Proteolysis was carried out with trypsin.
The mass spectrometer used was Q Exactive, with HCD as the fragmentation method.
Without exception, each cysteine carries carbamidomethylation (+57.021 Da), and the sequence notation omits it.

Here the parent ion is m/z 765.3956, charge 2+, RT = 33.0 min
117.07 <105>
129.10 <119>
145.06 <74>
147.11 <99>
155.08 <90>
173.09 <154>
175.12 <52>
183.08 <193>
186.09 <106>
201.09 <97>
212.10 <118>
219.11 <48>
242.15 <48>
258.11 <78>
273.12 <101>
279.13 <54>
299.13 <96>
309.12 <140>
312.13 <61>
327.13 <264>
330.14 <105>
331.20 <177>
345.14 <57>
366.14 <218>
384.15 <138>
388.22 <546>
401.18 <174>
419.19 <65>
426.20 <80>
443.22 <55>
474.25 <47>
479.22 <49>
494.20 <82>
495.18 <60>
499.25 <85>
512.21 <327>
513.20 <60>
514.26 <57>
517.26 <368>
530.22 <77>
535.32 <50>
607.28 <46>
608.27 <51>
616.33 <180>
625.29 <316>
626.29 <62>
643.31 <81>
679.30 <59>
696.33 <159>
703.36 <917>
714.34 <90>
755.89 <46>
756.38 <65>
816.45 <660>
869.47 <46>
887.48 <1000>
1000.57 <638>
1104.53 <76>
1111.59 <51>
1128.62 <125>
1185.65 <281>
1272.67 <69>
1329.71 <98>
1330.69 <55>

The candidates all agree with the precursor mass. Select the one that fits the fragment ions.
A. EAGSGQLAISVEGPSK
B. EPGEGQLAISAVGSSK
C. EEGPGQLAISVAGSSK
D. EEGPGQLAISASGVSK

EAGSGQLAISVEGPSK (A).

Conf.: confident
Marked peaks: y1 at 147.11, y3 at 331.20, y4 at 388.22, y5 at 517.26, y6 at 616.33, y7 at 703.36, y8 at 816.45, y9 at 887.48, y10 at 1000.57, y11 at 1128.62, y12 at 1185.65, y13 at 1272.67, y14 at 1329.71, b2 at 201.09, b3 at 258.11, b4 at 345.14, b6 at 530.22, b7 at 643.31, b8 at 714.34, y1-H2O at 129.10, y5-H2O at 499.25, y9-H2O at 869.47, y11-NH3 at 1111.59, b2-H2O at 183.08, b4-H2O at 327.13, b5-H2O at 384.15, b6-H2O at 512.21, b7-H2O at 625.29, b8-H2O at 696.33, a2 at 173.09, precursor-H2O++ at 756.38, int(GS-CO) at 117.07, int(GS) at 145.06, int(GP) at 155.08, int(GQ) at 186.09, int(QL) at 242.15, int(SGQ) at 273.12, int(GSGQ) at 330.14